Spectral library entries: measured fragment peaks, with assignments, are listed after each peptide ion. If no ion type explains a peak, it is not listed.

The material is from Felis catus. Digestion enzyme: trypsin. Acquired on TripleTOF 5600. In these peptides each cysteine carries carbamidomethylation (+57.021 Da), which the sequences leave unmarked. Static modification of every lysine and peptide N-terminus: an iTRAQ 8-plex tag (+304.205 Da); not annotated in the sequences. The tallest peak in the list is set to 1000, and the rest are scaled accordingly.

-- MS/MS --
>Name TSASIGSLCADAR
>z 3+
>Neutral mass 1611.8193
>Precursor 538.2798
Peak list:
133.04:127 (Imm-C(cam))
158.09:112 (y1-NH3)
159.08:89 (internal SA)
175.12:442 (y1)
229.13:106 (y2-NH3)
246.16:1000 (y2)
274.12:69 (internal LC)
361.19:133 (y3)
418.14:72 (internal CADA)
432.22:161 (y4)
475.28:358 (b2-H2O)
493.30:303 (b2)
536.33:120 (a3)
546.32:139 (b3-H2O)
564.33:348 (b3)
575.23:112 (y5-NH3)
592.25:369 (y5)
633.35:403 (b4-H2O)
651.37:363 (b4)
688.31:51 (y6-NH3)
705.34:127 (y6)
746.44:83 (b5-H2O)
792.38:94 (y7)
831.38:137 (y8-H2O)
849.38:286 (y8)
890.48:105 (b7-H2O)
908.50:56 (b7)
Confidence: high, 99%

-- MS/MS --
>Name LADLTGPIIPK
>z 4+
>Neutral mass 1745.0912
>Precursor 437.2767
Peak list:
268.17:106 (internal GPI)
305.21:228 (tag ion)
390.30:137 (a1)
418.29:523 (b1)
451.32:627 (y1)
489.34:249 (b2)
548.37:845 (y2)
604.35:1000 (b3)
661.46:61 (y3)
800.49:152 (b5-H2O)
818.50:50 (b5)
857.52:243 (b6-H2O)
875.51:396 (b6)
1085.66:65 (b8)
Confidence: high, 99%

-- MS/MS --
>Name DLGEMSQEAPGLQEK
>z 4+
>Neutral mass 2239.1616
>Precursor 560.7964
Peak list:
101.07:43 (Imm-Q)
102.06:32 (Imm-E)
104.05:84 (Imm-M)
127.09:39 (internal PG-CO)
141.10:26 (internal AP-CO)
155.08:180 (internal PG)
169.10:29 (internal AP)
187.07:58 (internal GE)
201.09:32 (internal EA)
216.10:121 (internal SQ)
226.12:55 (internal APG)
240.10:44 (internal QE-H2O)
258.11:71 (internal QE)
268.17:55 (internal PGL)
305.21:85 (tag ion)
345.14:37 (internal SQE)
396.23:42 (internal PGLQ)
420.24:640 (b1)
451.31:428 (y1)
505.33:51 (a2)
533.32:194 (b2)
580.36:313 (y2)
590.35:326 (b3)
690.41:48 (y3-H2O)
691.39:279 (y3-NH3)
708.43:52 (y3)
719.39:1000 (b4)
817.40:42 (y12-NH3(2+))
850.44:125 (b5)
878.51:36 (y5)
975.59:38 (y6)
1194.58:31 (b8)
Confidence: high, 99%

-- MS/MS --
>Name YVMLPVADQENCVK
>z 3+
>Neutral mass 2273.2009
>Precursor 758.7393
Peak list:
104.05:26 (Imm-M)
133.04:19 (Imm-C(cam))
136.08:22 (Imm-Y)
169.13:167 (internal PV-CO)
187.07:35 (internal AD)
197.13:108 (internal PV)
244.09:59 (internal DQ)
258.11:20 (internal QE)
268.17:89 (internal PVA)
275.08:37 (internal NC)
305.21:108 (tag ion)
383.19:146 (internal PVAD)
440.28:96 (a1)
451.32:464 (y1)
468.27:554 (b1)
511.25:38 (internal PVADQ)
539.34:79 (a2)
550.39:164 (y2)
567.34:773 (b2)
640.29:25 (internal PVADQE)
670.38:91 (a3)
698.38:1000 (b3)
710.42:76 (y3)
783.47:83 (a4)
807.44:21 (y4-NH3)
811.47:1000 (b4)
824.45:134 (y4)
908.51:44 (b5)
936.47:25 (y5-NH3)
953.50:53 (y5)
979.59:25 (a6)
1007.59:117 (b6)
1064.52:33 (y6-NH3)
1193.66:32 (b8)
1196.61:26 (y7)
1267.64:18 (y8)
Confidence: high, 99%

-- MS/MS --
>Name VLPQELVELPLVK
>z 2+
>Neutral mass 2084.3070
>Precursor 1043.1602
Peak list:
305.22:190 (tag ion)
376.28:136 (a1)
404.29:592 (b1)
451.33:271 (y1)
517.36:1000 (b2)
550.38:126 (y2)
614.41:85 (b3)
736.47:85 (y10(2+))
742.48:71 (b4)
760.54:232 (y4)
871.51:81 (b5)
873.63:122 (y5)
984.61:122 (b6)
984.66:81 (y6-H2O)
1002.66:163 (y6)
1083.69:95 (b7)
1101.70:136 (y7)
1212.73:68 (b8)
1214.83:68 (y8)
1325.85:85 (y9-H2O)
1326.81:190 (y9-NH3)
1343.86:85 (y9)
Confidence: high, 99%